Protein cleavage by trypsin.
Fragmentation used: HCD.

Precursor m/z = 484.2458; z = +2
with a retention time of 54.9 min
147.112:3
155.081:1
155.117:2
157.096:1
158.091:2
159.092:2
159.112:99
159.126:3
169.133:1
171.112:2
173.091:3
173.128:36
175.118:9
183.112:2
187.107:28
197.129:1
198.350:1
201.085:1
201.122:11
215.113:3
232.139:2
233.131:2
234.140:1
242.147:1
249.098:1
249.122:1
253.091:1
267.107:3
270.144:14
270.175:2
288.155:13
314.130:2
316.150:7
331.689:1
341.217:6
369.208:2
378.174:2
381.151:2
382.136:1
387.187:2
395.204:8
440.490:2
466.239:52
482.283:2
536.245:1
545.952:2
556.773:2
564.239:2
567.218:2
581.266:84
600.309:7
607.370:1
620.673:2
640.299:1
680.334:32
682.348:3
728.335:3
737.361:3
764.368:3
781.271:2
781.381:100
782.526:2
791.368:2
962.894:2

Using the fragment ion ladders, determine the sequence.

With m/z 484.2458 and charge 2+, the precursor has a neutral mass of 966.477 Da.

y fragments, read from the C-terminus, starting with one water and one proton (19.018):
y1 175.118: +156.100 = R
y2 232.139: +57.021 = G
y3 395.204: +163.065 = Y
y4 466.239: +71.035 = A
y5 581.266: +115.027 = D
y6 680.334: +99.068 = V
y7 781.381: +101.047 = T
From the final y ion to the whole peptide (MH+): 186.10 = perhaps S + V (order unknown)

In the b series, reading runs from the N-terminus and begins at a proton (1.007):
b2 187.107: +186.100 = perhaps S + V (order unknown)
b3 288.155: +101.048 = T

From these steps alone: [gap 186.100]TVDAYGR.

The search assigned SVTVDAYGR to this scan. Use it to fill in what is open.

Gap 186.100 -> SV (186.100)
The peptide's calculated mass is 966.477 Da.

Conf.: confident, 99%
Explained peaks: 158.091 (y1-NH3); 159.112 (a2); 173.128 (internal VT-CO); 175.118 (y1); 183.112 (internal VT-H2O); 187.107 (b2); 201.122 (internal VT); 215.113 (y2-NH3); 232.139 (y2); 270.144 (b3-H2O); 288.155 (b3); 316.150 (internal TVD); 369.208 (b4-H2O); 378.174 (y3-NH3); 387.187 (internal TVDA); 395.204 (y3); 466.239 (y4); 564.239 (y5-NH3); 581.266 (y5); 680.334 (y6); 781.381 (y7)